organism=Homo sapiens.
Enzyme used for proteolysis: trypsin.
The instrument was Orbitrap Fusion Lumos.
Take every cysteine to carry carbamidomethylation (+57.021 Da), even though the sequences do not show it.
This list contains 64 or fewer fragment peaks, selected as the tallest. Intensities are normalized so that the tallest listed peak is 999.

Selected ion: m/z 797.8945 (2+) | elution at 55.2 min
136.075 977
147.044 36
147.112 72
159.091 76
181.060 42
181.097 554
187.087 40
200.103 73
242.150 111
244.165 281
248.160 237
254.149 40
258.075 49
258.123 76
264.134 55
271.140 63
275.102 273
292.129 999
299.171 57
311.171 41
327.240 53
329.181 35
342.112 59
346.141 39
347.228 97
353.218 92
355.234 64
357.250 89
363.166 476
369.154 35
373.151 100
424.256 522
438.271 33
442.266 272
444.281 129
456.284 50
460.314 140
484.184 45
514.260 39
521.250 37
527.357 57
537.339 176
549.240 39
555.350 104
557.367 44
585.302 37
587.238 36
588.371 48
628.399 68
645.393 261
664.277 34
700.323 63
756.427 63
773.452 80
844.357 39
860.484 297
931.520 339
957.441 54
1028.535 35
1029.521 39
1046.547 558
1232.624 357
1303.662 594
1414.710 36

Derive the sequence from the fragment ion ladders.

The uncharged mass of the precursor at m/z 797.8945 (2+) is 1593.774 Da.

The y ions, taken from the C-terminus, build up from water plus a proton (19.018):
y1 147.112: +128.094 = K
y2 248.160: +101.048 = T
y3 347.228: +99.068 = V
y4 460.314: +113.086 = L/I
y5 588.371: +128.057 = Q
y6 645.393: +57.022 = G
y7 773.452: +128.059 = Q
y8 860.484: +87.032 = S
y9 931.520: +71.036 = A
y10 1046.547: +115.027 = D
y11 1232.624: +186.077 = W
y12 1303.662: +71.038 = A
MH+ - last y ion: 291.12 = a gap consistent with Q + Y

Here is the b series, read from the N-terminus and starting from a proton (1.007):
b2 292.129: +291.122 = a gap consistent with Q + Y
b3 363.166: +71.037 = A
b4 549.240: +186.074 = W
b5 664.277: +115.037 = D

Combined: [291.122]AWDASQGQLVTK. These steps give only the mass of each gap. I and L are not distinguished.

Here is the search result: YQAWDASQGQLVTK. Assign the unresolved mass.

291.122: YQ, 291.122 by calculation
Total: 1593.779 Da calculated, 1593.774 Da from the precursor.

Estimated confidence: very strong, 99%
Peaks accounted for:
136.075,immonium Y
147.112,y1
159.091,immonium W
200.103,internal QA
242.150,internal QL
248.160,y2
258.123,internal AW
264.134,a2
275.102,b2-17
292.129,b2
299.171,internal GQL
346.141,b3-17
347.228,y3
363.166,b3
373.151,internal AWD
442.266,internal QLVT
460.314,y4
521.250,a4
549.240,b4
588.371,y5
645.393,y6
664.277,b5
756.427,y7-17
773.452,y7
860.484,y8
931.520,y9
1028.535,y10-18
1029.521,y10-17
1046.547,y10
1232.624,y11
1303.662,y12